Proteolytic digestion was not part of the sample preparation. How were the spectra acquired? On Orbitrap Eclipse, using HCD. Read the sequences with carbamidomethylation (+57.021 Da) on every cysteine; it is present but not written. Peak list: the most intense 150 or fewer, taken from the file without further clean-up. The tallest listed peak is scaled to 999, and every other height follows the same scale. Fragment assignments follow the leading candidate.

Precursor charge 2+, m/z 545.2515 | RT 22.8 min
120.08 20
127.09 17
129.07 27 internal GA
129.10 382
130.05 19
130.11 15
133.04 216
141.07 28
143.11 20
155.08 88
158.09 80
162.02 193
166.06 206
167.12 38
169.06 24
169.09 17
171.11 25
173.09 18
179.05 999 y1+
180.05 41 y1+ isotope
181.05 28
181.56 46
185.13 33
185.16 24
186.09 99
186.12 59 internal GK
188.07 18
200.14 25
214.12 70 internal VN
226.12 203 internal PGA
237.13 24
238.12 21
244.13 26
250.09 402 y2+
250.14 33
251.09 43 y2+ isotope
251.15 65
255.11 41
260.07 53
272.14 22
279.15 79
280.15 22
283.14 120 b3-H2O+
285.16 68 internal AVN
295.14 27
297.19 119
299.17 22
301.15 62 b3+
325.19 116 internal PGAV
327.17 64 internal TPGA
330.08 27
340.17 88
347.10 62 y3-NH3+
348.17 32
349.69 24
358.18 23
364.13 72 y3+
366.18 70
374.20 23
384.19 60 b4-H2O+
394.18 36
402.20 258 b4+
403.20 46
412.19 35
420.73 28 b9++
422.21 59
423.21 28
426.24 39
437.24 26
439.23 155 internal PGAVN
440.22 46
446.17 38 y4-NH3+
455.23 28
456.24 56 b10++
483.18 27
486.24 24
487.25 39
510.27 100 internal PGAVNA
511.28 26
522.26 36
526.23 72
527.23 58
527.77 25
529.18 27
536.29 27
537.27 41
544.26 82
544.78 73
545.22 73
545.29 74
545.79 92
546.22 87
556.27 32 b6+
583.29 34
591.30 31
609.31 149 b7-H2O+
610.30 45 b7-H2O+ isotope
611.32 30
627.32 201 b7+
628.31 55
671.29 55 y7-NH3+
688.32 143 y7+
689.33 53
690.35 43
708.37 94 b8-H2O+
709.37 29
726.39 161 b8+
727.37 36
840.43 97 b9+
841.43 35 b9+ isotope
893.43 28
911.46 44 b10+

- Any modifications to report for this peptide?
  No, none.

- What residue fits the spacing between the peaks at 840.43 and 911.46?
  Taking the difference yields 71.03, in agreement with alanine (A), residue mass 71.04.

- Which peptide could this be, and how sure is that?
  - DGKTPGAVNAC | 0.99

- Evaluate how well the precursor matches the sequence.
  Theory gives m/z 545.2533; the error is then -3.3 ppm.

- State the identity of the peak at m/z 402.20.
  The m/z 402.20 peak is b4+, meaning the first 4 residues (DGKT), charge 1+.

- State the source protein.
  Lysozyme C (LYZ, P61626), residues 85 to 95.

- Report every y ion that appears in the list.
  y1, y2, y3 and y7.